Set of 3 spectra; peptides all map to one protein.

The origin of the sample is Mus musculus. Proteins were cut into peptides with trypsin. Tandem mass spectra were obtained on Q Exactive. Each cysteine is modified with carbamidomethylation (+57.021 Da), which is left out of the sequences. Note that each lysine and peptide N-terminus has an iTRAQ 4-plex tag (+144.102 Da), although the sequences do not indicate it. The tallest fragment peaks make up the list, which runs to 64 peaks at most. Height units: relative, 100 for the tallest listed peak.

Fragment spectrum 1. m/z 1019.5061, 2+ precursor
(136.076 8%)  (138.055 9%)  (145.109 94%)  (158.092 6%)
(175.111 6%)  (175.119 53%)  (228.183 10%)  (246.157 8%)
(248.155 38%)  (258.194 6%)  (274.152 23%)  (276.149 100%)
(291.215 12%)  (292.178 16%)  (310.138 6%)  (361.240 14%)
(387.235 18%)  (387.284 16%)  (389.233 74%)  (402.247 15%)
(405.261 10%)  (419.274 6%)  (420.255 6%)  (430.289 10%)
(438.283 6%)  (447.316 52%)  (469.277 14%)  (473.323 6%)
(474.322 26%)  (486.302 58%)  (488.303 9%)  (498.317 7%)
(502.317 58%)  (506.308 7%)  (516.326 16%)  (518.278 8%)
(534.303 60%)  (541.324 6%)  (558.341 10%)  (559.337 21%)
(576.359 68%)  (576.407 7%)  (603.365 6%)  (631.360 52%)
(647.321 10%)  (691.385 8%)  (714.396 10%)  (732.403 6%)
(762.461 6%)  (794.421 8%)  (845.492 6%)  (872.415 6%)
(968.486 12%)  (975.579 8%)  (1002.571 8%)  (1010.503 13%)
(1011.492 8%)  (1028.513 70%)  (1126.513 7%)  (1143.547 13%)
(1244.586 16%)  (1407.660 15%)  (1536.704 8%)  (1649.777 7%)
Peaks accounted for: {"175.119": "y1", "447.316": "y2", "576.359": "y3", "691.385": "y4", "1028.513": "y7", "1143.547": "y8", "1244.586": "y9", "1407.660": "y10", "1536.704": "y11", "1649.777": "y12", "276.149": "b1", "389.233": "b2", "502.317": "b3", "631.360": "b4", "794.421": "b5", "1010.503": "b7", "158.092": "y1-NH3", "430.289": "y2-NH3", "559.337": "y3-NH3", "1011.492": "y7-NH3", "1126.513": "y8-NH3", "248.155": "a1", "361.240": "a2", "474.322": "a3", "603.365": "a4", "402.247": "EK internal", "136.076": "imm(Y)", "145.109": "tag ion"}
Top hit: MLLEYTDSSYDEKR
Estimated confidence: 99%

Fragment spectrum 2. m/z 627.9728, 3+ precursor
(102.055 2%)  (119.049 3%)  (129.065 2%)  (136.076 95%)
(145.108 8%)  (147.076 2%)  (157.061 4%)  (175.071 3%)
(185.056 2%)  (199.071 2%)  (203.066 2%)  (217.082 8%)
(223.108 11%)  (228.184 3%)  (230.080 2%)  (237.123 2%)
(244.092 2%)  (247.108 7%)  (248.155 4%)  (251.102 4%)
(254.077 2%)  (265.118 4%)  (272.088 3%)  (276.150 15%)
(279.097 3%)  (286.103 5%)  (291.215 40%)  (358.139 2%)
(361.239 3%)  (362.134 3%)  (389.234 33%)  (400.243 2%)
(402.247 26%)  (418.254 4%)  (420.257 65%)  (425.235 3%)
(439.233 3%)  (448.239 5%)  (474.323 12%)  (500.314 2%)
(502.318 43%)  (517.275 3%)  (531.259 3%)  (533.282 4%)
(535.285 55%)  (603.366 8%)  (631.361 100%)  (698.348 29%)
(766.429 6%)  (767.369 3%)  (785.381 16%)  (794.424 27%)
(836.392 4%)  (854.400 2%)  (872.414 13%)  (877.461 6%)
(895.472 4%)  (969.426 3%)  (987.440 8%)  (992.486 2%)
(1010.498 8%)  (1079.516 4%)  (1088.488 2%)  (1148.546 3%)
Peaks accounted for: {"291.215": "y1", "420.257": "y2", "535.285": "y3", "698.348": "y4", "785.381": "y5", "872.414": "y6", "987.440": "y7", "1088.488": "y8", "276.150": "b1", "389.234": "b2", "502.318": "b3", "631.361": "b4", "794.424": "b5", "895.472": "b6", "1010.498": "b7", "402.247": "y2-H2O", "517.275": "y3-H2O", "767.369": "y5-H2O", "854.400": "y6-H2O", "969.426": "y7-H2O", "877.461": "b6-H2O", "992.486": "b7-H2O", "1079.516": "b8-H2O", "248.155": "a1", "361.239": "a2", "474.323": "a3", "603.366": "a4", "766.429": "a5", "147.076": "SS-CO internal", "157.061": "SS-H2O internal", "175.071": "SS internal", "185.056": "DS-H2O internal", "199.071": "TD-H2O internal", "203.066": "DS internal", "217.082": "TD internal", "223.108": "SY-CO internal", "237.123": "YT-CO internal", "247.108": "YT-H2O internal", "251.102": "SY internal", "265.118": "YT internal", "279.097": "YD internal", "102.055": "imm(E)", "136.076": "imm(Y)", "145.108": "tag ion"}
Top hit: MLLEYTDSSYDEK
Estimated confidence: 99%

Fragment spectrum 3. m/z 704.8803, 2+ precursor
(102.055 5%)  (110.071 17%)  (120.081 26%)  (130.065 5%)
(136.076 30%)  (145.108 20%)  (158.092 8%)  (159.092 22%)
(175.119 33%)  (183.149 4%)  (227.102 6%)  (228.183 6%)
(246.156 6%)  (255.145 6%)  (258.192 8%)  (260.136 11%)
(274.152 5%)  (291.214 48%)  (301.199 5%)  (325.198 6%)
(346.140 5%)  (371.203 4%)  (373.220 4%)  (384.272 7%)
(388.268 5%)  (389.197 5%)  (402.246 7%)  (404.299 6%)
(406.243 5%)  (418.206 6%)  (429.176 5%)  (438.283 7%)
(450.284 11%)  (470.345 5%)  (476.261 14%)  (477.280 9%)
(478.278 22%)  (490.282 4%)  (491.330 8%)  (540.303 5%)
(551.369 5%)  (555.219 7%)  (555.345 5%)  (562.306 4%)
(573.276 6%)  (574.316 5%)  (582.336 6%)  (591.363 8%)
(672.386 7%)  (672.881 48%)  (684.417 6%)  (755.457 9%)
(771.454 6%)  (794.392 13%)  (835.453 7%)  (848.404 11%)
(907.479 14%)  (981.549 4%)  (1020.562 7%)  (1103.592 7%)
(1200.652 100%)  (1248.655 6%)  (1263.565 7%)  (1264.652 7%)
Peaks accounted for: {"175.119": "y1", "794.392": "y6", "907.479": "y7", "1020.562": "y8", "389.197": "b2", "672.386": "b5", "835.453": "b6", "158.092": "y1-NH3", "371.203": "y3-NH3", "1103.592": "y9-CH4SO", "325.198": "b2-CH4SO", "438.283": "b3-CH4SO", "551.369": "b4-CH4SO", "771.454": "b6-CH4SO", "672.881": "p-CH4SO²⁺", "136.076": "imm(Y)", "159.092": "imm(W)", "145.108": "tag ion"}
Top hit: PM[Oxidation]ILGYWNVR
Estimated confidence: 99%

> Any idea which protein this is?
Glutathione S-transferase Mu 1 (Gstm1, P10649).

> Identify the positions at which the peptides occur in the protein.
PMILGYWNVR (2-11), MLLEYTDSSYDEK (19-31), MLLEYTDSSYDEKR (19-32).

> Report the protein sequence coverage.
They cover 11% of the protein, 24 of its 218 residues.